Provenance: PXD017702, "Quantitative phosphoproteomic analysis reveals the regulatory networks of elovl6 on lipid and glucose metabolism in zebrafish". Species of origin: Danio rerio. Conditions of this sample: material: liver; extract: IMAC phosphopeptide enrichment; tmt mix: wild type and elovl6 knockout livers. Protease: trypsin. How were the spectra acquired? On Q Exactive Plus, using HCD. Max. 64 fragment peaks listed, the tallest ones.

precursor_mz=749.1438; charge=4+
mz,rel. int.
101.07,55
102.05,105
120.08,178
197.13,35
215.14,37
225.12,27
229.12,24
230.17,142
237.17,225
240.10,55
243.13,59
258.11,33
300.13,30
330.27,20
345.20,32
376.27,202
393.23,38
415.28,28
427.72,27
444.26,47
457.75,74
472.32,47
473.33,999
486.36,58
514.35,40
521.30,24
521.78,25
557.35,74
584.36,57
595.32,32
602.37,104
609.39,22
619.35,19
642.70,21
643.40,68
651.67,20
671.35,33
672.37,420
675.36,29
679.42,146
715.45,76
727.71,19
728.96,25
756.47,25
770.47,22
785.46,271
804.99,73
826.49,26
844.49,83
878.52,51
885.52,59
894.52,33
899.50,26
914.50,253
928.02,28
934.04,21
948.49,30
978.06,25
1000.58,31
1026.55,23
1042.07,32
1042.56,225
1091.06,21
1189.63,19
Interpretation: [+229.1629]-DVLDIEQFS[+79.9663]T[+79.9663]VK[+229.1629]GVELEPK[+229.1629]
Certainty: 0.99
Chemical formula: C120[13C]12H218N25[15N]3O45P2
Calculated monoisotopic mass: 2992.5420 Da
Error: +1.4 ppm
Share of listed intensity explained: 82%
Cleavages seen: 16 of 18
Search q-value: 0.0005
Species: Danio rerio
Order not shown by the fragments: S9-T10, G13-V14
Peak assignments:
imm. Q 101.07
imm. E 102.05
imm. F 120.08
int. IE-CO 215.14
int. IE-H2O 225.12
int. LD 229.12
cleaved tag 230.17
y(2)++ 237.17
int. EQ-H2O 240.10
int. IE 243.13
int. EQ 258.11
b(1) 345.20
y(1) 376.27
int. K[+229.1629]G 415.28
b(2) 444.26
y(2) 473.33
int. VK[+229.1629]G 514.35
b(3) 557.35
y(3)-H2O 584.36
y(3) 602.37
int. K[+229.1629]GVE 643.40
b(4) 672.37
y(8)++ 679.42
y(4) 715.45
y(9)++ 728.96
y(10)-H3PO4++ 770.47
b(5) 785.46
y(5)-H2O 826.49
y(5) 844.49
b(6) 914.50
b(12)-H3PO4++ 948.49
y(7) 1000.58
b(14)-H3PO4++ 1026.55
b(7) 1042.56
b(15)-H3PO4++ 1091.06
b(8) 1189.63